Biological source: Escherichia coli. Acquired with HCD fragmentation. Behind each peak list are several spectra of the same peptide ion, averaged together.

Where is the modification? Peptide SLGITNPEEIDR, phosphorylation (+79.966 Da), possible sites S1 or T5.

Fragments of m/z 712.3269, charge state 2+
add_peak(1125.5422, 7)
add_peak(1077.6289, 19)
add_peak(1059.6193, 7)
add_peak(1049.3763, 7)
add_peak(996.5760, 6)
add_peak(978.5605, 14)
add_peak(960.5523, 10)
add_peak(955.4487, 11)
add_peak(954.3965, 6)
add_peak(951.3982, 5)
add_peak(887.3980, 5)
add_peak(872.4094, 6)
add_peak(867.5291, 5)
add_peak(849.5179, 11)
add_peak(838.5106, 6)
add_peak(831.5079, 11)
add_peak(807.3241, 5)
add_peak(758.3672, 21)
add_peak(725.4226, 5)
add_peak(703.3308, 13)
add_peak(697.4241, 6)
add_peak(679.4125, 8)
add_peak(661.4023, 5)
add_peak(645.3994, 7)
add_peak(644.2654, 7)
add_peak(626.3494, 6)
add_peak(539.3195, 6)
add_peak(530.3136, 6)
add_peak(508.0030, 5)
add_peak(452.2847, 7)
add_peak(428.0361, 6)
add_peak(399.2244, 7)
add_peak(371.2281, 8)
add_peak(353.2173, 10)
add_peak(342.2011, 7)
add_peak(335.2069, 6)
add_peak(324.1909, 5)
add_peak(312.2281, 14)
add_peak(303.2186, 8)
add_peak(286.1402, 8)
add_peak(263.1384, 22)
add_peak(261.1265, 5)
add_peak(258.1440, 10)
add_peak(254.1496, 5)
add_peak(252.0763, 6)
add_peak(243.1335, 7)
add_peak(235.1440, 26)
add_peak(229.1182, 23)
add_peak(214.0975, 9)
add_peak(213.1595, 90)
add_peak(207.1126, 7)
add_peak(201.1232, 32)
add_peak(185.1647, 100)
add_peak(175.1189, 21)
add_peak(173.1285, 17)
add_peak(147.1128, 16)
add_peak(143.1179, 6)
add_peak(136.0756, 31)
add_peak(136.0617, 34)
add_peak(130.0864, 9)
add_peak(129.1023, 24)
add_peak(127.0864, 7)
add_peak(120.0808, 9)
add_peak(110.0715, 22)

Compatible with b2 at 201.1232, b3 at 258.1440 and b4 at 371.2281: T5. Not compatible: S1. The site turns out to be T5: SLGIT(ph)NPEEIDR.

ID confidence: confident
Identified fragments:
a2: 173.1285
y1: 175.1189
b2: 201.1232
b3: 258.1440
b4-18: 353.2173
b4: 371.2281
y6: 758.3672
y7: 872.4094
y8-98: 955.4487
y10-98: 1125.5422